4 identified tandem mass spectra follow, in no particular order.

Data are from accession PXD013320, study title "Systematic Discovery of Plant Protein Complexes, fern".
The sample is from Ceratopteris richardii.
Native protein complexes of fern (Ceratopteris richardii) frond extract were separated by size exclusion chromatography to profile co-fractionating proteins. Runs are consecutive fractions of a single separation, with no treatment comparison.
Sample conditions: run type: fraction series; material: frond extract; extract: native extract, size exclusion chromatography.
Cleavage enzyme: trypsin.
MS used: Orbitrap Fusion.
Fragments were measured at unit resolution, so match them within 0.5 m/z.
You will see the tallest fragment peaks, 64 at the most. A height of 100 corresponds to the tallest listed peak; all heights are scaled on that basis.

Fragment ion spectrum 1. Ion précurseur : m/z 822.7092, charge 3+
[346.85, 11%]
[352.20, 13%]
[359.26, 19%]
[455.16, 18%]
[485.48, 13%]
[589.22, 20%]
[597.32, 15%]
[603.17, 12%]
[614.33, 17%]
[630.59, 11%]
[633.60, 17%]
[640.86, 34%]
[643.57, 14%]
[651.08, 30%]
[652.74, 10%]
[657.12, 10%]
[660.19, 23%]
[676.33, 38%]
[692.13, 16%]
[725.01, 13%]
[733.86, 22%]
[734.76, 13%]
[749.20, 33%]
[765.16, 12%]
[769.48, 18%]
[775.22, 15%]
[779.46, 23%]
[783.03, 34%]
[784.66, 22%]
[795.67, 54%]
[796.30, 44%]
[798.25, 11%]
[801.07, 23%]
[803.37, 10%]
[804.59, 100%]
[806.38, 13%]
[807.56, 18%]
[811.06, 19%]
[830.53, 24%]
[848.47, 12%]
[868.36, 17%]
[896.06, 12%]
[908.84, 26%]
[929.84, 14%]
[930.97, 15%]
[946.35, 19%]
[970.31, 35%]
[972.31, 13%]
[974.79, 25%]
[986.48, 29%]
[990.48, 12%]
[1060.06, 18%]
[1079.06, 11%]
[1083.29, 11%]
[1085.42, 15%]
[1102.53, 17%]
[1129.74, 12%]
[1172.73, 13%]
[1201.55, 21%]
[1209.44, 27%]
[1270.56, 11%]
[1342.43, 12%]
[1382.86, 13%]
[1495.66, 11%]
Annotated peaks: y3 = 359.26 | y5 = 589.22 | y6 = 676.33 | y7 = 807.56 | y8 = 970.31 | y14^2 = 795.67 | b6 = 614.33 | b12^2 = 657.12 | b14^2 = 749.20 | b15^2 = 830.53 | b16^2 = 896.06 | b6-17 = 597.32 | a8 = 848.47 | y9 or y19^2 = 1083.29
Possible identities: {"ENGSIIVYDSAYAIYMSDDSPR": "good, 90%"}
Explained intensity: 25%
Bond coverage: 8 of 21
Neutral mass: 2465.106 Da
Order not shown by the fragments: E1-I6, V7-Y8, D9-Y12, A13-I14, S20-R22

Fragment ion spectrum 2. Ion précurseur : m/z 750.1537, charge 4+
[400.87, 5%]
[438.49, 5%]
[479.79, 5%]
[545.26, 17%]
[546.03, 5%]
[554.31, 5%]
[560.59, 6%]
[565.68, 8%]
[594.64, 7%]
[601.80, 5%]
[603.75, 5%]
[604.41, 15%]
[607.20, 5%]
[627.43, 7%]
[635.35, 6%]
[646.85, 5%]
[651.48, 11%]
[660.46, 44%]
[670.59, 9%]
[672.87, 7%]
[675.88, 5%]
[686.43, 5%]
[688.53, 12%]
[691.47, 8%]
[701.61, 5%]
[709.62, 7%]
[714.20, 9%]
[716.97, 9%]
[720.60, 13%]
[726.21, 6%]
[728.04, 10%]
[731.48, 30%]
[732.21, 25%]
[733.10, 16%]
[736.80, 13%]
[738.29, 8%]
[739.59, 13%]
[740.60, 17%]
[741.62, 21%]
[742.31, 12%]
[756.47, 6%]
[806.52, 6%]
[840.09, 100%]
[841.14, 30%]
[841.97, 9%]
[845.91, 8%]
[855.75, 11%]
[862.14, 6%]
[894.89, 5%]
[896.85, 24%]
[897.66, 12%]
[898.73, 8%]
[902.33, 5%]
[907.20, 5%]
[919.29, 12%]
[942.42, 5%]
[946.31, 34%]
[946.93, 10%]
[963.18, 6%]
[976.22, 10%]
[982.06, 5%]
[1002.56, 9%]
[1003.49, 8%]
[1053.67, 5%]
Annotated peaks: y15^2 = 742.31 | y17^2 = 840.09 | y18^2 = 896.85 | y19^2 = 946.31 | y20^2 = 1002.56 | y22^3 = 731.48 | b6 = 635.35 | b8 = 806.52 | b13^2 = 660.46
Possible identities: {"HIAELAGNSTLVLPVPAFNVINGGSHAGNK": "good, 90%"}
Explained intensity: 35%
Bond coverage: 7 of 29
Neutral mass: 2996.586 Da
Order not shown by the fragments: H1-A6, G7-N8, S9-T10, P14-V15, P16-K30

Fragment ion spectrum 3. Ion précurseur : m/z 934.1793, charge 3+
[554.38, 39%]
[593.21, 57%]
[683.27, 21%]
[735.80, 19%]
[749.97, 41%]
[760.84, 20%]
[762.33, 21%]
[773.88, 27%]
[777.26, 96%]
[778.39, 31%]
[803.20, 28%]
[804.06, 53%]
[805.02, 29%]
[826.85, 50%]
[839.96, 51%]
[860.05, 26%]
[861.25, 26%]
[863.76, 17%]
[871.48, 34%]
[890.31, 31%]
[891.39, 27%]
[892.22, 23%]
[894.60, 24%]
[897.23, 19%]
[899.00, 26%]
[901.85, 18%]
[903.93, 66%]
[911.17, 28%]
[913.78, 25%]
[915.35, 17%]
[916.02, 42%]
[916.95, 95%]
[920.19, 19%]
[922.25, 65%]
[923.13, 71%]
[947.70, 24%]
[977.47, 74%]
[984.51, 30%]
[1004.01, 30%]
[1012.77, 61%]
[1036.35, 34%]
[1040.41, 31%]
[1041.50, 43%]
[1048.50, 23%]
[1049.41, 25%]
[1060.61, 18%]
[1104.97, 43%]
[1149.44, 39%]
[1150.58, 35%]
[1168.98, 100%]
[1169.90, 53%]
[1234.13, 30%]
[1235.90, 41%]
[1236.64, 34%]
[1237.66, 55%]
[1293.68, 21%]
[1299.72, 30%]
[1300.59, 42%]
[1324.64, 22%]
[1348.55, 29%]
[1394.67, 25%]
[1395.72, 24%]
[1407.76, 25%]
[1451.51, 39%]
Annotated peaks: y5 = 593.21 | y7 = 777.26 | y8 = 890.31 | y9 = 977.47 | y10 = 1048.50 | y11 = 1149.44 | y13 = 1293.68 | y14 = 1394.67 | y15 = 1451.51 | y18^2 = 861.25 | y23^3 = 749.97 | y25^2 = 1237.66 | b5 = 554.38 | b17^2 = 826.85 | b21^2 = 1012.77 | b23^2 = 1104.97 | b24^2 = 1168.98 | b25^2 = 1234.13 | b7-17 = 762.33 | b16-18^2 or y16-18^2 = 773.88 | y12 or b12 = 1236.64 | y7+i = 778.39 | y11+i = 1150.58 | y14+i = 1395.72
Possible identities: {"VVELIKPGMIVGLGTGSTASLAIEEMGK": "firm, 99%"}
Explained intensity: 43%
Bond coverage: 14 of 27
Neutral mass: 2799.516 Da
Order not shown by the fragments: V1-E3, K6-I10, V11-L13, G16-S17, A22-I23, M26-K28

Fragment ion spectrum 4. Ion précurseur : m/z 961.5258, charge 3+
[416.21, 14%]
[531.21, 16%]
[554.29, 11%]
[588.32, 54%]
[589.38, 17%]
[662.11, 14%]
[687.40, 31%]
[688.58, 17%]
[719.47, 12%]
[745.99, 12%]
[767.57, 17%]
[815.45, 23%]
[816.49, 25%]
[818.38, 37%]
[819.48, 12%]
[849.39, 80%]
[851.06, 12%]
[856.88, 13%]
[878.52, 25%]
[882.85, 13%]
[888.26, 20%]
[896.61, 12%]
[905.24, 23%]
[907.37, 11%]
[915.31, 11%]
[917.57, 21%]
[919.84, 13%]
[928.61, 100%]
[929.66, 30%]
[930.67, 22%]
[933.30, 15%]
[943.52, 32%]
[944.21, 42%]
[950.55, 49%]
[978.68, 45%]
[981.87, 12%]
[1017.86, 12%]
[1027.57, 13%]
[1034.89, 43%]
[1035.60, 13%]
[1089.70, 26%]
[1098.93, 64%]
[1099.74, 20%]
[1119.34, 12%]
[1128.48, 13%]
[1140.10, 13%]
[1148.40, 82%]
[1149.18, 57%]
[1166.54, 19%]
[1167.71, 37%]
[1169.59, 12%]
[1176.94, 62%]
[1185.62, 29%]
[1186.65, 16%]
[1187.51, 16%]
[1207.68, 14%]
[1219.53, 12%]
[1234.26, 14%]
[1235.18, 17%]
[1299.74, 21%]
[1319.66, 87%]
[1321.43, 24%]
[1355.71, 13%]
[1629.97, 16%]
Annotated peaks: y4 = 416.21 | y5 = 531.21 | y6 = 588.32 | y7 = 687.40 | y8 = 815.45 | y10 = 1027.57 | y12 = 1185.62 | b6 = 719.47 | b7 = 818.38 | b15^2 = 849.39 | b19^2 = 1034.89 | b20^2 = 1098.93 | b21^2 = 1148.40 | b22^2 = 1176.94 | b23^2 = 1234.26 | b25^2 = 1319.66 | b20-18^2 = 1089.70 | y9 or b17^2 = 928.61 | b22-18^2 or y12-18 = 1167.71 | y6+i = 589.38 | y7+i = 688.58 | b7+i = 819.48 | y12+i = 1186.65
Possible identities: {"KQIEGYVPEVEVVNIGTVLQVGDGIAR": "firm, 99%"}
Explained intensity: 52%
Bond coverage: 10 of 26
Neutral mass: 2881.556 Da
Order not shown by the fragments: K1-Y6, P8-I15, G16-T17, V18-L19, G24-I25, A26-R27